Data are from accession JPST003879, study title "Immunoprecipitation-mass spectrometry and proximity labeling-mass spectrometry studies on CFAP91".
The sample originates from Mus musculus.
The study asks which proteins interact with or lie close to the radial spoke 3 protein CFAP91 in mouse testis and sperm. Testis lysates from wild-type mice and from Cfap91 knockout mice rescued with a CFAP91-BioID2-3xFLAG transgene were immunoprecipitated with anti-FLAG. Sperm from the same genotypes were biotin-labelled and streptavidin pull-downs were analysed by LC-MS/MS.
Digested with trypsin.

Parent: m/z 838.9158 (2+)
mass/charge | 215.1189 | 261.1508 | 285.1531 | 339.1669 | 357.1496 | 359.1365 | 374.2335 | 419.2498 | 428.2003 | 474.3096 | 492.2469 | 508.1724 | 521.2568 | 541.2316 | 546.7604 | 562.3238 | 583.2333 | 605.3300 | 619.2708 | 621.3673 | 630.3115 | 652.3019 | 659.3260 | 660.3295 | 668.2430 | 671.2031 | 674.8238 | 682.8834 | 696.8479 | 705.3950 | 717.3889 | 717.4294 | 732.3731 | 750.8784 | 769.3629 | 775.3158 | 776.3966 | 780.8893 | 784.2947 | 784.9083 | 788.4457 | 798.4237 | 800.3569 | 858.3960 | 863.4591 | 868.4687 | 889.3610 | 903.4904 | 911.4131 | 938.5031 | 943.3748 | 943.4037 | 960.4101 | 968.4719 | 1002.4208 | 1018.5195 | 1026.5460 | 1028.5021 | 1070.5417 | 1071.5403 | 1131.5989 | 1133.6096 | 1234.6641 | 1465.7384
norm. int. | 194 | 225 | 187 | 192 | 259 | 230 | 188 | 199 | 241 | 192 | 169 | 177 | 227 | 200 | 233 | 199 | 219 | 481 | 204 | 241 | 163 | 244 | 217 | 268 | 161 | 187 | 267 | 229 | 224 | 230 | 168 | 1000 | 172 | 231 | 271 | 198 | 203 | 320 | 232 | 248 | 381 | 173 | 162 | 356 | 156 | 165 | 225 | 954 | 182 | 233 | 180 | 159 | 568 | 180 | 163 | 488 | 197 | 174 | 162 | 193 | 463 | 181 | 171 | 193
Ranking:
- NVAC[+57.0215]TLDDAPFVLNK (99%)
Modified residues: carbamidomethylation on C4
Chemical formula: C73H117N19O24S
Monoisotopic mass: 1675.8240 Da
Error: -4.1 ppm
Intensity explained: 32%
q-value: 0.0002
Neutral mass: 1675.817 Da
Residues the ladder does not order: N1-V2, C4-T5, P10-V12, N14-K15
What each peak is: y2 (261.1508); y3 (374.2335); y6 (717.4294); y8 (903.4904); y9 (1018.5195); y10 (1131.5989); y12^2 (696.8479); y13^2 (732.3731); b3 (285.1531); b6 (659.3260); b8 (889.3610); b9 (960.4101); b9-NH3 (943.3748)